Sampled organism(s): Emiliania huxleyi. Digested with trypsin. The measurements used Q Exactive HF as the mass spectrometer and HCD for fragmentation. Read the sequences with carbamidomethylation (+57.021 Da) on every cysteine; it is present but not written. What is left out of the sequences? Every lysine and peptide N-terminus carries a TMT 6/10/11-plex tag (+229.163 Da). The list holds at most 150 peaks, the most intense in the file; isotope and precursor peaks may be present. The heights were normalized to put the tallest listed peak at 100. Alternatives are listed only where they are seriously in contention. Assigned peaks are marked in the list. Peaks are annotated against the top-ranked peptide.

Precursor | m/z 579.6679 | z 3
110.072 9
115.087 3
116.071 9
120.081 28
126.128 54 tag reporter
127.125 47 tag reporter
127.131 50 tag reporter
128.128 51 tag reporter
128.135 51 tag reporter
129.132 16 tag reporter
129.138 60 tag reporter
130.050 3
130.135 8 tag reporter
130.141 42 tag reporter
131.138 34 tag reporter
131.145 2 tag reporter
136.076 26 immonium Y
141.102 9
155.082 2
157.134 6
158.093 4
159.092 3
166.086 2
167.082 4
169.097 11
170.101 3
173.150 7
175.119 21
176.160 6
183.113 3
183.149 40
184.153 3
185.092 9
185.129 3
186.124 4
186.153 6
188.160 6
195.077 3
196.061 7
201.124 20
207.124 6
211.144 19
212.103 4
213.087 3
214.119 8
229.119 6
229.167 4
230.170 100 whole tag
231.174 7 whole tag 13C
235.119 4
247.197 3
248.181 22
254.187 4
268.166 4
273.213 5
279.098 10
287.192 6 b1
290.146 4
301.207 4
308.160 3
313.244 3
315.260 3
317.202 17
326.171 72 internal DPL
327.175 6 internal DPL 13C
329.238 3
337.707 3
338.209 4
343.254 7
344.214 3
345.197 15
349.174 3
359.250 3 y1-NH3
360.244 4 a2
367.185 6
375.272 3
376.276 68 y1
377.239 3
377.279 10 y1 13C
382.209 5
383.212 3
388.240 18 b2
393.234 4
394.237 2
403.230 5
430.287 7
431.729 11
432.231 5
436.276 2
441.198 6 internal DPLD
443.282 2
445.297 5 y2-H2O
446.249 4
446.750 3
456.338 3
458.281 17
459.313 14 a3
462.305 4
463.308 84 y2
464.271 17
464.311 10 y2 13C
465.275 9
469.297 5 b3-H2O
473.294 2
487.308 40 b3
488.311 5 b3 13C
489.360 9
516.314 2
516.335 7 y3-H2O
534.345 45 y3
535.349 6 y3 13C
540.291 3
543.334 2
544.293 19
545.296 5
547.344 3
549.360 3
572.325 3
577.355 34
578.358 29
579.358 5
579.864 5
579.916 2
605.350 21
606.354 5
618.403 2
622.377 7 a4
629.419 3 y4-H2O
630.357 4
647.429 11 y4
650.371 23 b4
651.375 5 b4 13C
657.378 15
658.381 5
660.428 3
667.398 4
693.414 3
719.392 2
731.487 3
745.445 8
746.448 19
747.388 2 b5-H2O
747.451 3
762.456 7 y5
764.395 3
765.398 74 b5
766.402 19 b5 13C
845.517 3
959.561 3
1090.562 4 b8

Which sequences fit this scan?
1) GTVYDPLDLASK (confidence 99%)

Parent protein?
Light harvesting protein (EHUX00137_LOCUS45259, A0A7S3TXN3), residues 52 to 63 (shared; other genes: 1).